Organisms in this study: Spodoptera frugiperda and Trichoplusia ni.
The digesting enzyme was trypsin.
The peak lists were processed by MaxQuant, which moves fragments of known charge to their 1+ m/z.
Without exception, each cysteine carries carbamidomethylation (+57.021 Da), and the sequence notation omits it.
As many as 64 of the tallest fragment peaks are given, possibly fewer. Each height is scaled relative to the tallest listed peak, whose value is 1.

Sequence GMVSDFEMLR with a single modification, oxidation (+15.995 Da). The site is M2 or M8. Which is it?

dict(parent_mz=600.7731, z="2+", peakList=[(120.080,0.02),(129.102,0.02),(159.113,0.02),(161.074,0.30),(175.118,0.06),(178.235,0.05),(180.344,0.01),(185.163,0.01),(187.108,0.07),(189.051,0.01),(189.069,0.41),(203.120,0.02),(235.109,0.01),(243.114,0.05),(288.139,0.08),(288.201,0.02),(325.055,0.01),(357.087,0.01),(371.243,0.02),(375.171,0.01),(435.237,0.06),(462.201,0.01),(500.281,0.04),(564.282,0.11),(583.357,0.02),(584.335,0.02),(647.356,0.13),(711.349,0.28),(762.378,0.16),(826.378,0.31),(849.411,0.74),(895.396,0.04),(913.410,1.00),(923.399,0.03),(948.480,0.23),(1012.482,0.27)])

The site that agrees with b2 at 189.069, y6 at 826.378 and y7 at 913.410 is M8 and not M2. Answer: M8 (GMVSDFEM[Oxidation]LR).

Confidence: confident
Peak identities:
mz,ion
120.080,imm F
159.113,internal VS-CO
161.074,a2
175.118,y1
187.108,internal VS
189.069,b2
288.139,b3
288.201,y2
371.243,y3-CH4SO
375.171,b4
435.237,y3
500.281,y4-CH4SO
564.282,y4
647.356,y5-CH4SO
711.349,y5
762.378,y6-CH4SO
826.378,y6
849.411,y7-CH4SO
895.396,y7-H2O
913.410,y7
948.480,y8-CH4SO
1012.482,y8